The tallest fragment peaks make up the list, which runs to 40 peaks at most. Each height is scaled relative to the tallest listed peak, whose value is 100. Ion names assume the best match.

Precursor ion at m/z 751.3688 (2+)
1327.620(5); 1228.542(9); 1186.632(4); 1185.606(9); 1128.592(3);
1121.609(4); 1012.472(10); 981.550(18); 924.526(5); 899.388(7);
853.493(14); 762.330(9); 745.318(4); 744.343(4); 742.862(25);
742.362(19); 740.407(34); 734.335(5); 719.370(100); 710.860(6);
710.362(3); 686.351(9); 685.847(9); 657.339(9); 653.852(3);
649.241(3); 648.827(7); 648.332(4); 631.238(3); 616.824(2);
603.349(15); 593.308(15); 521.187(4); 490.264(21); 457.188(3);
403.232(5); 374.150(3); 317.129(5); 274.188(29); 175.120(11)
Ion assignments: 175.12: y1 +R, 274.19: y2 +V, 403.23: y3 +E, 490.26: y4 +S, 603.35: y5 +L, 740.41: y6 +H, 853.49: y7 +I, 924.53: y8 +A, 981.55: y9 +G, 1128.59: y10 +M[Oxidation], 1185.61: y11 +G, 593.31: y11^2, 657.34: y12^2 +Q, 685.85: y13^2 +G, 317.13: b3 +MGQ, 374.15: b4 +G, 521.19: b5 +M[Oxidation], 649.24: b7 +GA, 762.33: b8 +I, 899.39: b9 +H, 1012.47: b10 +L, 1228.54: b12 +SE, 1327.62: b13 +V, 1121.61: y11-64, 648.33: y12-18^2, 648.83: y12-17^2, 653.85: y13-64^2, 457.19: b5-64, 631.24: b7-18, 734.34: a8, 719.37: p-64^2, 742.36: p-18^2, 742.86: p-17^2, 686.35: y13^2 isotope
Peptide: MGQGM[Oxidation]GAIHLSEVR
Confidence in the match: near certain, 99%
Alternative assignments: none found
Mods: oxidation on M5 | Calculated mass: 1500.7177 Da | Matched intensity: 95% | Species: Homo sapiens | Neutral mass: 1500.723 Da

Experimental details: Species: Homo sapiens. enzyme=trypsin. Fragmentation mode: HCD.